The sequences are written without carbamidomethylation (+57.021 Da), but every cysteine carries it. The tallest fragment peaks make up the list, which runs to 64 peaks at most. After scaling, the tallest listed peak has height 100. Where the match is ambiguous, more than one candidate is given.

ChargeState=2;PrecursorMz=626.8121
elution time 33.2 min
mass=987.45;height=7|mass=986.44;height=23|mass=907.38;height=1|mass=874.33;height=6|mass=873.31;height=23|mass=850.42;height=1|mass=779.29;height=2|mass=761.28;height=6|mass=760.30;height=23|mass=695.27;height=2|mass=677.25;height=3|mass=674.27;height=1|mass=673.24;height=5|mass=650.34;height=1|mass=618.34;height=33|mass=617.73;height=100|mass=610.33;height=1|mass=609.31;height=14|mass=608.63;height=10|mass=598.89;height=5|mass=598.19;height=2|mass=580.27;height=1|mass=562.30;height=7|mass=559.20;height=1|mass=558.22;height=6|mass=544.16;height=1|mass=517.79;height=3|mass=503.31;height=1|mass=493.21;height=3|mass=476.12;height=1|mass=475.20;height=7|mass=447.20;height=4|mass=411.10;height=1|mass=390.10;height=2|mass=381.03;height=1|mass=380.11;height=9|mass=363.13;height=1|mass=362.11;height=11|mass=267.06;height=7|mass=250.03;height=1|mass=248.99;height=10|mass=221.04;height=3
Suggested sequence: EHLLSDFTYK
Match confidence: 99%
Mods: none
Chemical formula: C58H85N13O18
Mass error: -3.1 ppm
Explained intensity: 73%
Cleavages seen: 5 of 9
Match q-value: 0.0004
Neutral mass: 1251.610 Da
Specificity: one end was not made by the enzyme
Residues whose order the peaks leave open: E1-H2, F7-K10
Matched peaks:
- 248.99: b2-H2O+
- 267.06: b2+
- 362.11: b3-H2O+
- 363.13: b3-H2O+ M+1
- 380.11: b3+
- 381.03: b3+ M+1
- 475.20: b4-H2O+
- 476.12: b4-H2O+ M+1
- 493.21: b4+
- 558.22: y4+
- 559.20: y4+ M+1
- 580.27: b5+
- 617.73: prec-H2O++
- 673.24: y5+
- 674.27: y5+ M+1
- 677.25: b6-H2O+
- 695.27: b6+
- 760.30: y6+
- 761.28: y6+ M+1
- 873.31: y7+
- 874.33: y7+ M+1
- 986.44: y8+
- 987.45: y8+ M+1

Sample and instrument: Instrument: Orbitrap Fusion ETD; fragmentation: CID. Fragments were measured at unit resolution, so match them within 0.5 m/z. Source: synthetic peptides.